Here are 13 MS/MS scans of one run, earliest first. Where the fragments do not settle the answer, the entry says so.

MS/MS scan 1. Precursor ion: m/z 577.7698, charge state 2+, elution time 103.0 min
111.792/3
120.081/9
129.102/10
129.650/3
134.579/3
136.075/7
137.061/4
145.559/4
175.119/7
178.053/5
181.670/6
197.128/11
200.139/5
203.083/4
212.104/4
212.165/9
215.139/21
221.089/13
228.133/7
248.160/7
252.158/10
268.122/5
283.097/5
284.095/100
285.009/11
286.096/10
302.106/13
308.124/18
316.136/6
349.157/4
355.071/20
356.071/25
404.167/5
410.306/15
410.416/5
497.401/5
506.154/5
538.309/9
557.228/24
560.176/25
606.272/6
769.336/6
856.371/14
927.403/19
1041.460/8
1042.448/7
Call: INASYNEDTK [highly likely]
Matched intensity: 15% | Species: Mycobacterium tuberculosis
Fragment annotation:
927.403 y_8
856.371 y_7
129.102 y_1-H2O
136.075 imm(Y)
228.133 b_2
248.160 y_2
769.336 y_6
606.272 y_5
200.139 a_2

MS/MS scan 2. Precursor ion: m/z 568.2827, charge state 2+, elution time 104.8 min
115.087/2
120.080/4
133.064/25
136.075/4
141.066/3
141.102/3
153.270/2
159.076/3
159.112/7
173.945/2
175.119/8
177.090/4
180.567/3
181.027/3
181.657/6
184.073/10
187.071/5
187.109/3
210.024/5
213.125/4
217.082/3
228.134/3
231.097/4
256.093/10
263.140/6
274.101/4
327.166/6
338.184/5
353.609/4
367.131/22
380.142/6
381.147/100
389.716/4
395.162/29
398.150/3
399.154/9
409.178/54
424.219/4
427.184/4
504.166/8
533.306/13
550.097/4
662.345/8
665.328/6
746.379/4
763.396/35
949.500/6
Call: GESVTEGTVTR [almost certain]
Matched intensity: 20% | Species: Mycobacterium tuberculosis
Fragment annotation:
763.396 y_7
533.306 y_5
256.093 b_3-H2O
175.119 y_1
662.345 y_6
949.500 y_9
187.071 b_2
274.101 b_3
746.379 y_7-NH3
159.076 a_2

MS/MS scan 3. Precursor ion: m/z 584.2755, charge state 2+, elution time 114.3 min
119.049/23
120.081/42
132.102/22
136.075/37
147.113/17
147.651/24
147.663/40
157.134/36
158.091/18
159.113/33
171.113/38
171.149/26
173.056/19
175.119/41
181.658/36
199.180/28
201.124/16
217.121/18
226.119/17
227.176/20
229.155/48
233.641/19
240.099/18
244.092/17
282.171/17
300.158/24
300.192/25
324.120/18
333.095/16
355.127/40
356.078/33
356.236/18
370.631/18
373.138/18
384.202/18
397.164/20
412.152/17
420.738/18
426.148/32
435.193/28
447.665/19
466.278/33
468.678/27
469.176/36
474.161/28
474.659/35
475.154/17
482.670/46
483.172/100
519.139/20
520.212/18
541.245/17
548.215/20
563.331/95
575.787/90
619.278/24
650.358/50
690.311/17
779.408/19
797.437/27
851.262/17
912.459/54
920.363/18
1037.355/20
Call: DGAEFVIPTMS as its M+1 isotope [more likely than not]
Fragment annotation:
912.459 b_9-H2O
120.081 imm(F)
355.127 b_4-H2O
435.193 y_4
619.278 b_6
173.056 b_2
520.212 b_5
373.138 b_4
244.092 b_3

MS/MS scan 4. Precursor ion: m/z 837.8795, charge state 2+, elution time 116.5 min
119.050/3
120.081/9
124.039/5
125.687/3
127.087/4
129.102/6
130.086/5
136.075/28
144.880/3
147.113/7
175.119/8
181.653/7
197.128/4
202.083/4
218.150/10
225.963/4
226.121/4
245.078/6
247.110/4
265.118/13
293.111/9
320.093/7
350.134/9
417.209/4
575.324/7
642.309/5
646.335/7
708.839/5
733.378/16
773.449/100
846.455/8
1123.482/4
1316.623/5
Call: YEGM(+15.99)DSQLSADELAK as its M+2 isotope [highly likely]
Matched intensity: 40% | Species: Mycobacterium tuberculosis
Fragment annotation:
136.075 imm(Y)
733.378 y_7
265.118 a_2
218.150 y_2
293.111 b_2
350.134 b_3
846.455 y_8
320.093 internal-GM(+15.99)D
646.335 y_6
147.113 y_1
129.102 y_1-H2O
130.086 y_1-NH3
1316.623 y_13-CH4SO

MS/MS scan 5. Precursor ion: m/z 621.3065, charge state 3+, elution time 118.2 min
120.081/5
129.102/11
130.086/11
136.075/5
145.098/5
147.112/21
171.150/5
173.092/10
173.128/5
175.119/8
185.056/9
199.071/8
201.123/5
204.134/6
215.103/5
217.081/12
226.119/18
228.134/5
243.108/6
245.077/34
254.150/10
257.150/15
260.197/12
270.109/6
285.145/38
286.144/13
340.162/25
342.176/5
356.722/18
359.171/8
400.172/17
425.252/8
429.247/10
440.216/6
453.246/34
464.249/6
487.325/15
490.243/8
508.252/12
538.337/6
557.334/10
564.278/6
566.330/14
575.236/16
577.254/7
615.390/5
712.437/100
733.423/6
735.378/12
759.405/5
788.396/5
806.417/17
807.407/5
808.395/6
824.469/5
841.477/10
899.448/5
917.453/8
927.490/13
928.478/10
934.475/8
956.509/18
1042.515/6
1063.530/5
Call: ATVGEVGNAEQANINW(+3.99)GK [about even]
Fragment annotation:
147.112 y_1
806.417 y_7
735.378 y_6
508.252 y_4
130.086 y_1-NH3
129.102 y_1-H2O
254.150 b_3-H2O
173.092 b_2
917.453 y_8-NH3
490.243 y_4-H2O
934.475 y_8
204.134 y_2
440.216 b_5-H2O
145.098 a_2

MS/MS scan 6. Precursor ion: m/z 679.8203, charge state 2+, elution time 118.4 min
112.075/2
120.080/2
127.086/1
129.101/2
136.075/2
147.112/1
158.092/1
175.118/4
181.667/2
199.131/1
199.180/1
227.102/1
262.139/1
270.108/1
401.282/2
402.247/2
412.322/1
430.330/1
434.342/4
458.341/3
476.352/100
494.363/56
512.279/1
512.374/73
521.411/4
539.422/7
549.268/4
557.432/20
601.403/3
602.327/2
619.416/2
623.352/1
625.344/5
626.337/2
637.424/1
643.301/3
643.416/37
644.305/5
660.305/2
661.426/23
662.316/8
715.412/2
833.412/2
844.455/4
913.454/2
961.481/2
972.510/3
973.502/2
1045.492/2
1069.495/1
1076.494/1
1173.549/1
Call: ANPDGAGVQPW(+3.99)DK [less likely]
Fragment annotation:
644.305 y_12 2+
549.268 y_4
961.481 y_9
833.412 y_7
129.101 y_1-H2O
262.139 y_2
147.112 y_1
1173.549 y_11
158.092 a_2
1076.494 y_10

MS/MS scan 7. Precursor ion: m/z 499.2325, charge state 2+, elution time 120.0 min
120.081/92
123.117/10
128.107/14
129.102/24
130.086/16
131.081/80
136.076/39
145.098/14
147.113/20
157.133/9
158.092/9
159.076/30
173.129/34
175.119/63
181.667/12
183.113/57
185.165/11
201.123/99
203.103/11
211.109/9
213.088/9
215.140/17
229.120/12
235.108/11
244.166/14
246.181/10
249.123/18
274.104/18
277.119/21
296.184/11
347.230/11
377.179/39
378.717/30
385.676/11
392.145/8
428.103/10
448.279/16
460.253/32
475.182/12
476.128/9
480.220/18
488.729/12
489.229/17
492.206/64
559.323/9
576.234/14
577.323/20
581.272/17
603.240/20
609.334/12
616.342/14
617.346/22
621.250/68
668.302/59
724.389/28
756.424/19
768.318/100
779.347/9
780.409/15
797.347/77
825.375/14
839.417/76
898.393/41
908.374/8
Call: VTESTW(+3.99)DR [highly likely]
Matched intensity: 28% | Species: Mycobacterium tuberculosis
Fragment annotation:
201.123 b_2
797.347 y_6
175.119 y_1
668.302 y_5
183.113 b_2-H2O
898.393 y_7
173.129 a_2
480.220 y_3
581.272 y_4
158.092 y_1-NH3
779.347 y_6-H2O

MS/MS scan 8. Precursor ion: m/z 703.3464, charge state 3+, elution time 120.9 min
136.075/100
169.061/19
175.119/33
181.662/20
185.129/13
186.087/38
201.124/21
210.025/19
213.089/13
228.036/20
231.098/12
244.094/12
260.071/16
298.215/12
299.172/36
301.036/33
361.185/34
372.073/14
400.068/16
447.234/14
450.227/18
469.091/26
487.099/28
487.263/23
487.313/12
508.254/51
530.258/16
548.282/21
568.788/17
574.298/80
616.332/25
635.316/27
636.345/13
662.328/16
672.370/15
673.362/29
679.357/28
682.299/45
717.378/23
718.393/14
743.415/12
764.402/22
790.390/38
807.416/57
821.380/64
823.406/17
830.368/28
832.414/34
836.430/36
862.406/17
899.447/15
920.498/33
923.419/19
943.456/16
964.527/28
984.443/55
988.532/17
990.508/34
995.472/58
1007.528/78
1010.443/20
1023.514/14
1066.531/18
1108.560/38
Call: LANLC(+57.02)QQAAATEYVSGPSAR as its M+1 isotope [highly likely]
Matched intensity: 22% | Species: Mycobacterium tuberculosis
Fragment annotation:
136.075 imm(Y)
574.298 y_6
299.172 b_3
836.430 y_8
175.119 y_1
673.362 y_7
487.263 y_5
1066.531 y_10
899.447 b_8
1023.514 b_10-H2O
185.129 b_2

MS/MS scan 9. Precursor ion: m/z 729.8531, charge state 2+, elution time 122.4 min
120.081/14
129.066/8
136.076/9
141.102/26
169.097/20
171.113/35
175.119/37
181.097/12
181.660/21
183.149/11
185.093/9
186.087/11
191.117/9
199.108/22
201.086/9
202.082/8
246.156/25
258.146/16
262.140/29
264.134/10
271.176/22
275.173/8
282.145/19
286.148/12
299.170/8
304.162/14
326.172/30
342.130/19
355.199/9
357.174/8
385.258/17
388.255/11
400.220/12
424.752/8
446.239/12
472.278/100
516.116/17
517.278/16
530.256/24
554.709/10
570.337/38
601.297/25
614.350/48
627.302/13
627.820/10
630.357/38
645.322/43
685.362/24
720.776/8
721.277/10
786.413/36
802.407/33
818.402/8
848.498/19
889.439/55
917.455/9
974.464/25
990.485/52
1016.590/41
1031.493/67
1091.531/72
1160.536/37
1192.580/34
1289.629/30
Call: AGGLEGGMTN(+0.98)GQPLR [almost certain]
Matched intensity: 23% | Species: Mycobacterium tuberculosis
Fragment annotation:
1031.493 y_10
570.337 y_5
1160.536 y_11
175.119 y_1
786.413 y_7
974.464 y_9
685.362 y_6
271.176 y_2-NH3
385.258 y_3
186.087 b_3
917.455 y_8
129.066 b_2
357.174 internal-GGLE
299.170 b_4

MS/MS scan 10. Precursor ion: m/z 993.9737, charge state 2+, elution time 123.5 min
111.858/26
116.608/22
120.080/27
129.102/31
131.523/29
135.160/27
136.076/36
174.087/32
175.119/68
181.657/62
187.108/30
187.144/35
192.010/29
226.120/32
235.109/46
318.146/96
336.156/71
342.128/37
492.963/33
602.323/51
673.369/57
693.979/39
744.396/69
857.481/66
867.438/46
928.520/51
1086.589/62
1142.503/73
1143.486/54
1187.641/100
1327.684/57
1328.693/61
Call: YATVC(+57.02)GM(+15.99)TGTALAAGEQLR as its M+1 isotope [almost certain]
Matched intensity: 50% | Species: Mycobacterium tuberculosis
Fragment annotation:
1187.641 y_12
318.146 b_3-H2O
336.156 b_3
744.396 y_7
175.119 y_1
857.481 y_8
1086.589 y_11
673.369 y_6
928.520 y_9
602.323 y_5
235.109 b_2
136.076 imm(Y)

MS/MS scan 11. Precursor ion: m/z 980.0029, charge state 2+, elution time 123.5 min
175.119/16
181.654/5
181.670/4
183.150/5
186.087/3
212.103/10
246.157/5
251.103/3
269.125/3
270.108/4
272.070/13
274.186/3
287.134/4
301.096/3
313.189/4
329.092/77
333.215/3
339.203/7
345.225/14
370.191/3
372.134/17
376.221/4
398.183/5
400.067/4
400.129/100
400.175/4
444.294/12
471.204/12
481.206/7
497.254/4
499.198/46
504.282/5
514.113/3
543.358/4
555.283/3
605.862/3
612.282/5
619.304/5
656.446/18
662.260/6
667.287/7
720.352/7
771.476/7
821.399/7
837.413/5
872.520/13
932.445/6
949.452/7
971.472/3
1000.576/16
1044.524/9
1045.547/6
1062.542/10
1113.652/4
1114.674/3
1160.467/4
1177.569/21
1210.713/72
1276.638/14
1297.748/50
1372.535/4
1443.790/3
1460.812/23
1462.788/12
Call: C(+39.99)AGGAVYSPIQTDLVVAVR [more likely than not]
Fragment annotation:
400.129 b_5
329.092 b_4
1210.713 y_11
1297.748 y_12
499.198 b_6
1460.812 y_13
656.446 y_6
372.134 a_5
175.119 y_1
1000.576 y_9
345.225 y_3
872.520 y_8
272.070 b_3
471.204 a_6
444.294 y_4
339.203 internal-PIQ
771.476 y_7
662.260 b_7
543.358 y_5
274.186 y_2
1443.790 y_13-NH3
186.087 internal-AGG
301.096 a_4
605.862 y_11 2+
251.103 internal-YS

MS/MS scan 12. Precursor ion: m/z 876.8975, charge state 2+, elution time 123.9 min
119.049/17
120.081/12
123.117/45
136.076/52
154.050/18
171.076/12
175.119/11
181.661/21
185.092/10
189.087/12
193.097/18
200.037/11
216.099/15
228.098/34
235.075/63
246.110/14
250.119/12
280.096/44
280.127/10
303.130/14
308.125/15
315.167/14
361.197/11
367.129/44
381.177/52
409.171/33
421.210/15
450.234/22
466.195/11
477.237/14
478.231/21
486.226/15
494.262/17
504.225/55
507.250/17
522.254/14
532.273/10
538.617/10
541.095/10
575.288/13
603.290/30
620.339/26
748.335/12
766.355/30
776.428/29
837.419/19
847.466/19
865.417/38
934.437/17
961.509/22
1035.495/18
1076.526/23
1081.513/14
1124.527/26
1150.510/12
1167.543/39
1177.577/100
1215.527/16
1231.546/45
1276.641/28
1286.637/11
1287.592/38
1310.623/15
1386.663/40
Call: TSGYLPGPHDVYVSM(+15.99)N [almost certain]
Matched intensity: 45% | Species: Mycobacterium tuberculosis
Fragment annotation:
504.225 b_10-H2O 2+
136.076 imm(Y)
381.177 a_4
1231.546 y_11
367.129 y_3
280.096 y_2
1386.663 b_13
1167.543 y_11-CH4SO
1287.592 b_12
228.098 b_3-H2O
409.171 b_4
603.290 internal-PGPHDV
1124.527 b_11
494.262 a_5
216.099 y_2-CH4SO
308.125 internal-SGY
421.210 internal-SGYL
303.130 y_3-CH4SO
522.254 b_5
246.110 b_3
477.237 internal-DVYV
189.087 b_2
171.076 b_2-H2O
466.195 y_4

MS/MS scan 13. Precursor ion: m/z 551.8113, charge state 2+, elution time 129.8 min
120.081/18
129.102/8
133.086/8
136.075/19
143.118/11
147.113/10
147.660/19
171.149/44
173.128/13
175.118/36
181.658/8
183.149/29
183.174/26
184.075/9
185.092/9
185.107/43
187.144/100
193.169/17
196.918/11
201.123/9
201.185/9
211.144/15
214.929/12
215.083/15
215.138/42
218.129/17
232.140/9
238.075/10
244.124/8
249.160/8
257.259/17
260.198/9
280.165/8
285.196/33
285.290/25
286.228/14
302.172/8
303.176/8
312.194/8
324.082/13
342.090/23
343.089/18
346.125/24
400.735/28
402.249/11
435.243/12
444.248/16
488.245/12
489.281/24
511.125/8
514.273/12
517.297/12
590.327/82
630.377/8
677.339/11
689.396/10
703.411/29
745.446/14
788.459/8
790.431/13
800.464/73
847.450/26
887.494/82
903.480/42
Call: VVDGTLAADLK as its M+1 isotope [more likely than not]
Fragment annotation:
171.149 a_2
903.480 y_9
517.297 y_5
147.113 y_1
260.198 y_2
788.459 y_8
630.377 y_6
129.102 y_1-H2O

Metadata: Origin (species): Mycobacterium tuberculosis H37Rv. The study uses induction of the ribosome-stalling toxin VapC4 in Mycobacterium tuberculosis to find newly synthesized proteins and help annotate open reading frames. A vapC4 expression plasmid was induced (or not) with anhydrotetracycline in a parental strain and a vapBC4 deletion strain, and nascent proteins were labelled and enriched. Digested with trypsin. Instrument for these spectra: Orbitrap Eclipse.